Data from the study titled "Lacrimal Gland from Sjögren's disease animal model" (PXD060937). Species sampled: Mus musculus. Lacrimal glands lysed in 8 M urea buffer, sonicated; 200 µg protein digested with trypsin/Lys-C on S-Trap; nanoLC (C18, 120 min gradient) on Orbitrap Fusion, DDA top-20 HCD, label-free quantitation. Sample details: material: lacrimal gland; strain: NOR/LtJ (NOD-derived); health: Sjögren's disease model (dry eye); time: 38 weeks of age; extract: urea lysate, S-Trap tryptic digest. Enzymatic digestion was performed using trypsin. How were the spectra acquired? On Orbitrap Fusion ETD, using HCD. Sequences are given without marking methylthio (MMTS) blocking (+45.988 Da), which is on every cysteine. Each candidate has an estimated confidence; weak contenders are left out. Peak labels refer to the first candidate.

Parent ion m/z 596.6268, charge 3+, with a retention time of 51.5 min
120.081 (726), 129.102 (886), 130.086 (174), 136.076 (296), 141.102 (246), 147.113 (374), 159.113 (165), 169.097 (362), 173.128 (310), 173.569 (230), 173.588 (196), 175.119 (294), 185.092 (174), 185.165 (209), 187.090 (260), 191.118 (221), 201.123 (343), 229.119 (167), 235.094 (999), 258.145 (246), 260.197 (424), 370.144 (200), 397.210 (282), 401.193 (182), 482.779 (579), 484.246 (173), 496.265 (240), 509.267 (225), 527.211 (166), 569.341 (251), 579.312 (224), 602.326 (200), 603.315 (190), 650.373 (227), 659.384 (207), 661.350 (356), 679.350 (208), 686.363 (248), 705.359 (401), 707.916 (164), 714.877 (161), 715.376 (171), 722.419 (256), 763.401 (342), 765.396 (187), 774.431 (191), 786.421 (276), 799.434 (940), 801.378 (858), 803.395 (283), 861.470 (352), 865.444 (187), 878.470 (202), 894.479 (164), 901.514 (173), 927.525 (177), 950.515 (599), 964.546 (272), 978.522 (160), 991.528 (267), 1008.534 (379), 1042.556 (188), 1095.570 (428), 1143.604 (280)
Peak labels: {"147.113": "y1", "801.378": "y7", "401.193": "y7²⁺", "1042.556": "y9", "679.350": "y12²⁺", "714.877": "y13²⁺", "763.401": "y14²⁺", "509.267": "y14³⁺", "129.102": "y1-H2O", "130.086": "y1-NH3", "258.145": "y2-NH3", "187.090": "y3-NH3²⁺", "235.094": "a2", "397.210": "int PALD", "484.246": "int PALDS", "527.211": "int PANED", "715.376": "y13²⁺ M+1"}
Potential peptides:
  CIPALDSLKPANEDQK: 0.90
Modified residues: only the fixed ones | Molecular formula: C75H126N20O26S2 | Theoretical neutral mass: 1786.8594 Da | Precursor mass error: -0.4 ppm | Intensity explained: 30% | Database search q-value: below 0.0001 | Source protein: 60 kDa heat shock protein, mitochondrial (Hspd1, P63038) | Location: 447-462 | Species: Mus musculus | Order not shown by the fragments: C1-I2, L5-S7, L8-K9, P10-Q15